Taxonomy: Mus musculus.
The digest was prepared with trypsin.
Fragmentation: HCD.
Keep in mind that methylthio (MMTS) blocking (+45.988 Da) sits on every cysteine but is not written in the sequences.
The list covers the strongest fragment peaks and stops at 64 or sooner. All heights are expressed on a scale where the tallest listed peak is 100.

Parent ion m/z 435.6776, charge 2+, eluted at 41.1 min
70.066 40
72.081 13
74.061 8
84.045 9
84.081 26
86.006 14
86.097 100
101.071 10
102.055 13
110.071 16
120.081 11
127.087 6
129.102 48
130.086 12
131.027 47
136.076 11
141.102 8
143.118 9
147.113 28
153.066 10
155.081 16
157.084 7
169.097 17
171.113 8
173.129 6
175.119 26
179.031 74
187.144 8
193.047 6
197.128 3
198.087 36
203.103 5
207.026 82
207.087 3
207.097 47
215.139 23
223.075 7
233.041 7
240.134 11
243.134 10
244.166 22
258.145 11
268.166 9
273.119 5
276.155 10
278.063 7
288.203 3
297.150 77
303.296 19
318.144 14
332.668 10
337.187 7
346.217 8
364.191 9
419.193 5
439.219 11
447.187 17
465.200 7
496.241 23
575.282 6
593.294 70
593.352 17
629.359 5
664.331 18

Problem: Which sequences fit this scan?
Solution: {"GCAPGYEK": "very strong, 99%"}

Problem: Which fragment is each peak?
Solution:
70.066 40 imm(P)
72.081 13 unassigned
74.061 8 unassigned
84.045 9 imm(E-H2O)
84.081 26 imm(K-NH3)
86.006 14 unassigned
86.097 100 unassigned
101.071 10 unassigned
102.055 13 imm(E)
110.071 16 unassigned
120.081 11 unassigned
127.087 6 unassigned
129.102 48 y1-H2O
130.086 12 y1-NH3
131.027 47 unassigned
136.076 11 imm(Y)
141.102 8 unassigned
143.118 9 unassigned
147.113 28 y1
153.066 10 unassigned
155.081 16 unassigned
157.084 7 unassigned
169.097 17 unassigned
171.113 8 unassigned
173.129 6 unassigned
175.119 26 unassigned
179.031 74 a2
187.144 8 unassigned
193.047 6 unassigned
197.128 3 unassigned
198.087 36 unassigned
203.103 5 unassigned
207.026 82 b2
207.087 3 unassigned
207.097 47 unassigned
215.139 23 unassigned
223.075 7 unassigned
233.041 7 unassigned
240.134 11 unassigned
243.134 10 unassigned
244.166 22 unassigned
258.145 11 y2-H2O
268.166 9 unassigned
273.119 5 unassigned
276.155 10 y2
278.063 7 b3
288.203 3 unassigned
297.150 77 y5++
303.296 19 unassigned
318.144 14 int. PGY
332.668 10 y6++
337.187 7 unassigned
346.217 8 unassigned
364.191 9 unassigned
419.193 5 unassigned
439.219 11 y3
447.187 17 int. PGYE
465.200 7 unassigned
496.241 23 y4
575.282 6 y5-H2O
593.294 70 y5
593.352 17 unassigned
629.359 5 unassigned
664.331 18 y6

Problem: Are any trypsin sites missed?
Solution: None were missed.